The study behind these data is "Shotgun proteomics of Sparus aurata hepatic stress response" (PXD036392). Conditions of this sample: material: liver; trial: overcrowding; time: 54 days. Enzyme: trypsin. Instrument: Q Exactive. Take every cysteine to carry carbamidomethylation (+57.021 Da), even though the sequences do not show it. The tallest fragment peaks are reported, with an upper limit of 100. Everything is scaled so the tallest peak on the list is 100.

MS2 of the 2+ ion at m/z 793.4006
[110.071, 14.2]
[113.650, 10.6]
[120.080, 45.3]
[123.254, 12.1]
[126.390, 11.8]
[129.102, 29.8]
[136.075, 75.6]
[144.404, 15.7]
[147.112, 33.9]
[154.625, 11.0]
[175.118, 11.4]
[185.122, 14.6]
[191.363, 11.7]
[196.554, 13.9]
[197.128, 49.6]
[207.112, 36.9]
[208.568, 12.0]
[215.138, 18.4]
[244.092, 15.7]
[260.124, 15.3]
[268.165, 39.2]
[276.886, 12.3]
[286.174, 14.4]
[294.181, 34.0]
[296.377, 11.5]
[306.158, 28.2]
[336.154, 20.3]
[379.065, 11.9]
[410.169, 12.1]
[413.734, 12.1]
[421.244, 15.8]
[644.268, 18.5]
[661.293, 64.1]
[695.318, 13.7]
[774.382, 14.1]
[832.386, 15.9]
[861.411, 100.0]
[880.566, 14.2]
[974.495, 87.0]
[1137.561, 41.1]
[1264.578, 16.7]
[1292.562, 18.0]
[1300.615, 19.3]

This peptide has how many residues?
The peptide has 13 residues.

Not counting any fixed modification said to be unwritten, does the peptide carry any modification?
The answer is no.

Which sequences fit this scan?
LTAYYLSLPEEMR
Conf.: 0.99
Could also be: none

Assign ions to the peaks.
861.411  y7
974.495  y8
136.075  imm(Y)
661.293  y5
197.128  b2-H2O
1137.561  y9
268.165  b3-H2O
306.158  y2
336.154  internal TAY
1300.615  y10
644.268  y5-NH3
215.138  b2
286.174  b3
774.382  y6
175.118  y1

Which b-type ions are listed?
b2 and b3.